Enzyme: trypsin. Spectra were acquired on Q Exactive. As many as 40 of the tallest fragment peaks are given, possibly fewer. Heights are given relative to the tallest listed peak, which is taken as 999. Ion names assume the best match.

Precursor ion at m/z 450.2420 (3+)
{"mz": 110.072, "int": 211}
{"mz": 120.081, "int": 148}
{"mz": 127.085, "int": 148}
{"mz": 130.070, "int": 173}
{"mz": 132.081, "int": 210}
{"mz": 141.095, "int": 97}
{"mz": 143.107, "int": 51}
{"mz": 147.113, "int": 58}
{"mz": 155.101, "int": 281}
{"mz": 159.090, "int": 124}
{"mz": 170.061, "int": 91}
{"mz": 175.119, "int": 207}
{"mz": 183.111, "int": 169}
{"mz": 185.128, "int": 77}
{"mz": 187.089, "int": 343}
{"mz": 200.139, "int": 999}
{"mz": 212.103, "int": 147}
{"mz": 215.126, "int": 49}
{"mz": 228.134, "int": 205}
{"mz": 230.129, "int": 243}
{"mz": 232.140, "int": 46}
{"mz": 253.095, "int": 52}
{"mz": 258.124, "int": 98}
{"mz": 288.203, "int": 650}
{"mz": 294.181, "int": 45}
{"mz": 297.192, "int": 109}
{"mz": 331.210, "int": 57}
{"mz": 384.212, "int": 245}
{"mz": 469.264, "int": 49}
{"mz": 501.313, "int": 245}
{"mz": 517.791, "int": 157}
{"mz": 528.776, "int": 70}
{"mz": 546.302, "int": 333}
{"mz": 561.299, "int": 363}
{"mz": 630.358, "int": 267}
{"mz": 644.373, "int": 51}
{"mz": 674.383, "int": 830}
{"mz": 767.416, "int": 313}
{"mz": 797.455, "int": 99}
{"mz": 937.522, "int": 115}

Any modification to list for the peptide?
No modification to report.

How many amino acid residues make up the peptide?
It has 13 residues.

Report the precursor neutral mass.
Neutral mass: 1347.704 Da; formula: (m/z − 1.00728) × 3.

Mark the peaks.
175.119 [y1], 232.140 [y2], 331.210 [y3], 501.313 [y5], 630.358 [y6], 767.416 [y7], 384.212 [y7²⁺], 937.522 [y9], 469.264 [y9²⁺], 517.791 [y10²⁺], 546.302 [y11²⁺], 258.124 [b2], 230.129 [a2], 212.103 [int GPG], 110.072 [H immonium], 159.090 [W immonium]

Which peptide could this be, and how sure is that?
{"AWGPGLHEGIVGR": "confident"}

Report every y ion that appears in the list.
y1, y2, y3, y5, y6, y7, y9, y10 and y11.

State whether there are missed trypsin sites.
There are none.

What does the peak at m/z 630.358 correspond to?
The identity of the m/z 630.358 peak is y6: the last 6 residues (EGIVGR), charge 1+.

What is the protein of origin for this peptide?
Filamin B (FLNB, A0A1D5NYG3), residues 573 to 585 (not unique: other genes encoding it, 1).